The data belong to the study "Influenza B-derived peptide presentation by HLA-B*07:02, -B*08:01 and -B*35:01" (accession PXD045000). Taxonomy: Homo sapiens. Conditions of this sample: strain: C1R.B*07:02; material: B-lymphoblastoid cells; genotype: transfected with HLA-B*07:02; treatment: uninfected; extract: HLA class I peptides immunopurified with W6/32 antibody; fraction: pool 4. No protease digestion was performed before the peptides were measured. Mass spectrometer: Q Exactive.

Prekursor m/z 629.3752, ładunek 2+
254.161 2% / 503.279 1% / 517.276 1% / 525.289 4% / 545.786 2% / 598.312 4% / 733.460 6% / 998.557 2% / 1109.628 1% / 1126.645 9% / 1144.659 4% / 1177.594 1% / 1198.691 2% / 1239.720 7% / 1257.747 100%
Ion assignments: 733.460 y6 | 254.161 b2 +RP | 525.289 b4 +RD | 998.557 b8 | 1126.645 b9 +K | 1109.628 b9-NH3 | 1257.747 parent
Sequence: RPRDPFTKKL, 90%
Elemental formula: C57H96N18O14 | Calculated mass: 1256.7353 Da | Error: +0.4 ppm | Matched intensity: 85% | Cleavages seen: 4 of 9 | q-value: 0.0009 | Source protein: DNA annealing helicase and endonuclease ZRANB3 (ZRANB3, Q5FWF4) | Neutral mass: 1256.736 Da